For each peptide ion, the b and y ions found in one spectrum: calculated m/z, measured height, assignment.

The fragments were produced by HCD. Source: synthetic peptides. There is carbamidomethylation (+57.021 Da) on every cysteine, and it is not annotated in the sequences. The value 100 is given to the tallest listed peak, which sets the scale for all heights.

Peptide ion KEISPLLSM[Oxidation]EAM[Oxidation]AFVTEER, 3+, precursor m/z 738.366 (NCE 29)
175.119,35 <y1>
258.145,6 <b2>
304.162,29 <y2>
371.229,30 <b3>
433.204,17 <y3>
434.761,6 <b8^2>
458.261,33 <b4>
499.734,10 <y8^2>
534.252,88 <y4>
535.253,21 <y9^2>
555.314,7 <b5>
572.800,13 <b10^2>
608.318,21 <b11^2>
633.320,91 <y5>
668.398,46 <b6>
673.292,6 <y11^2>
681.836,15 <b12^2>
717.354,43 <b13^2>
780.389,100 <y6>
851.426,94 <y7>
868.514,19 <b8>
878.418,17 <y15^2>
998.461,58 <y8>
1015.549,13 <b9>
1069.498,28 <y9>
1144.592,7 <b10>
1198.541,11 <y10>
1215.629,7 <b11>

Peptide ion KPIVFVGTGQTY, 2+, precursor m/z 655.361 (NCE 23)
182.081,30 <y1>
226.155,6 <b2>
283.129,97 <y2>
339.239,12 <b3>
411.187,4 <y3>
421.760,1 <b8^2>
438.307,38 <b4>
450.271,1 <b9^2>
468.209,3 <y4>
514.300,24 <b10^2>
564.824,100 <b11^2>
569.257,3 <y5>
585.376,18 <b5>
626.278,28 <y6>
684.444,46 <b6>
725.346,11 <y7>
741.466,7 <b7>
842.513,15 <b8>
872.415,15 <y8>
899.535,11 <b9>
971.483,3 <y9>
1027.594,61 <b10>
1128.641,15 <b11>
1181.620,1 <y11>

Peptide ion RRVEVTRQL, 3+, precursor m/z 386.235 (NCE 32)
132.102,21 <y1>
157.108,31 <b2^2>
206.643,3 <b3^2>
260.160,8 <y2>
271.164,76 <b4^2>
313.210,4 <b2>
320.698,25 <b5^2>
371.222,43 <b6^2>
416.262,21 <y3>
449.272,59 <b7^2>
500.799,7 <y8^2>
517.309,100 <y4>
541.320,5 <b4>
616.378,59 <y5>
741.437,6 <b6>
745.420,21 <y6>
844.489,15 <y7>

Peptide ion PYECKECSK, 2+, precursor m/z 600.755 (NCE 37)
147.113,94 <y1>
261.123,62 <b2>
394.175,47 <y3>
523.218,55 <y4>
552.228,19 <y8^2>
651.313,36 <y5>
811.344,51 <y6>
940.386,100 <y7>
1103.450,67 <y8>

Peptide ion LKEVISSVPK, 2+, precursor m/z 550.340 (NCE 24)
147.113,1 <y1>
242.186,44 <b2>
244.166,30 <y2>
343.234,2 <y3>
371.229,14 <b3>
430.266,3 <y4>
470.297,10 <b4>
493.798,29 <y9^2>
517.298,13 <y5>
583.381,7 <b5>
630.382,20 <y6>
670.413,1 <b6>
729.451,22 <y7>
757.445,1 <b7>
856.514,18 <b8>
858.493,100 <y8>
953.567,1 <b9>
986.588,1 <y9>

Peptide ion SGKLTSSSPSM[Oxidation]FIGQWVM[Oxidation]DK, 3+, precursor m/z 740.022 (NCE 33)
147.113,31 <y1>
262.140,18 <y2>
273.156,14 <b3>
386.240,18 <b4>
409.175,45 <y3>
487.287,13 <b5>
508.244,33 <y4>
574.320,5 <b6>
694.323,38 <y5>
748.384,35 <b8>
822.381,8 <y6>
879.403,100 <y7>
932.468,8 <b10>
992.487,31 <y8>
1079.504,19 <b11>
1139.555,18 <y9>
1226.572,15 <b12>

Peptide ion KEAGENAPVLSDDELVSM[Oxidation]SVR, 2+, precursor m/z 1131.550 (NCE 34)
175.119,25 <y1>
258.145,12 <b2>
274.187,7 <y2>
329.182,18 <b3>
361.219,18 <y3>
386.203,6 <b4>
515.246,39 <b5>
595.287,20 <y5>
627.288,6 <y11^2>
629.289,23 <b6>
694.355,6 <y6>
700.326,72 <b7>
781.890,5 <y14^2>
807.439,5 <y7>
896.447,26 <b9>
936.482,20 <y8>
1009.531,15 <b10>
1051.509,15 <y9>
1166.536,16 <y10>
1211.590,5 <b12>
1253.568,42 <y11>
1326.617,7 <b13>
1366.652,34 <y12>
1562.773,100 <y14>
1633.810,13 <y15>
1667.812,7 <b16>

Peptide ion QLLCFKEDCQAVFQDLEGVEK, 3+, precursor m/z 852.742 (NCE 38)
147.113,32 <y1>
242.150,52 <b2>
276.155,36 <y2>
355.234,53 <b3>
375.224,15 <y3>
432.245,100 <y4>
515.265,9 <b4>
517.752,4 <b8^2>
561.288,46 <y5>
597.768,15 <b9^2>
674.372,34 <y6>
789.399,48 <y7>
917.457,20 <y8>
1034.498,4 <b8>
1064.526,43 <y9>
1163.594,12 <y10>
1194.528,4 <b9>
1234.631,7 <y11>

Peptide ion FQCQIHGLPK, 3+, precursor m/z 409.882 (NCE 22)
147.113,4 <y1>
244.166,17 <y2>
276.134,19 <b2>
276.169,4 <y5^2>
332.711,2 <y6^2>
396.740,1 <y7^2>
407.687,3 <b6^2>
414.271,8 <y4>
436.198,2 <b7^2>
476.755,100 <y8^2>
492.740,5 <b8^2>
540.785,20 <y9^2>
551.330,10 <y5>
564.224,1 <b4>
664.414,6 <y6>
792.473,2 <y7>
984.472,3 <b8>

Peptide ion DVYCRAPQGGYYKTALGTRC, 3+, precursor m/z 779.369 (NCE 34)
179.048,29 <y1>
215.103,28 <b2>
335.150,9 <y2>
347.652,2 <b5^2>
378.166,10 <b3>
431.697,2 <b7^2>
436.197,7 <y3>
453.745,3 <y8^2>
493.219,50 <y4>
495.727,1 <b8^2>
524.237,3 <b9^2>
538.197,2 <b4>
552.748,2 <b10^2>
606.303,40 <y5>
677.340,58 <y6>
694.298,31 <b5>
765.335,16 <b6>
778.388,100 <y7>
786.385,2 <y14^2>

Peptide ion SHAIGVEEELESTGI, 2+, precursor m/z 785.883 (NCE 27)
132.102,8 <y1>
189.123,40 <y2>
225.098,17 <b2>
290.171,32 <y3>
296.135,22 <b3>
377.203,21 <y4>
409.219,19 <b4>
412.201,4 <b8^2>
466.241,9 <b5>
476.722,26 <b9^2>
506.246,10 <y5>
533.264,24 <b10^2>
565.309,37 <b6>
597.786,23 <b11^2>
619.330,6 <y6>
641.302,8 <b12^2>
694.352,24 <b7>
720.336,2 <b14^2>
748.372,2 <y7>
823.394,27 <b8>
952.437,100 <b9>
1006.458,2 <y9>
1065.521,62 <b10>
1194.564,88 <b11>
1281.596,32 <b12>
1382.643,5 <b13>
1439.665,7 <b14>

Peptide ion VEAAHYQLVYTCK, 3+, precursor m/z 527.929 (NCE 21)
147.113,1 <y1>
229.118,23 <b2>
254.629,1 <b5^2>
286.131,2 <y4^2>
300.155,1 <b3>
307.143,1 <y2>
335.665,3 <y5^2>
336.161,1 <b6^2>
392.207,1 <y6^2>
400.190,6 <b7^2>
408.191,4 <y3>
456.236,1 <y7^2>
456.732,8 <b8^2>
506.267,4 <b9^2>
508.251,1 <b5>
537.768,1 <y8^2>
571.254,23 <y4>
587.798,1 <b10^2>
606.298,5 <y9^2>
638.322,1 <b11^2>
641.816,6 <y10^2>
670.323,10 <y5>
671.315,3 <b6>
677.335,100 <y11^2>
741.856,47 <y12^2>
783.407,6 <y6>
799.373,4 <b7>
911.466,1 <y7>
912.457,8 <b8>
1011.526,1 <b9>
1074.529,1 <y8>

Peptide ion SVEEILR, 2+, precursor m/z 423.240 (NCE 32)
175.119,21 <y1>
187.108,22 <b2>
288.203,11 <y2>
316.150,1 <b3>
379.724,1 <y6^2>
401.287,15 <y3>
445.193,1 <b4>
530.330,24 <y4>
659.372,100 <y5>
671.361,1 <b6>
758.441,2 <y6>

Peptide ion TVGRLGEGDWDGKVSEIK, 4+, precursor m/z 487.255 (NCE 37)
147.113,100 <y1>
201.123,34 <b2>
258.145,1 <b3>
260.197,98 <y2>
352.221,7 <y6^2>
380.732,29 <y7^2>
389.239,6 <y3>
414.246,5 <b4>
438.245,9 <y8^2>
476.271,57 <y4>
531.285,16 <y9^2>
575.340,73 <y5>
582.632,24 <y16^3>
584.352,5 <b6>
588.798,2 <y10^2>
615.655,8 <y17^3>
617.309,8 <y11^2>
686.336,58 <b13^2>
703.435,7 <y6>
710.341,3 <y13^2>
713.394,5 <b7>
760.456,39 <y7>
770.416,2 <b8>
875.483,35 <y8>
885.442,12 <b9>
1186.549,1 <b11>
1243.570,2 <b12>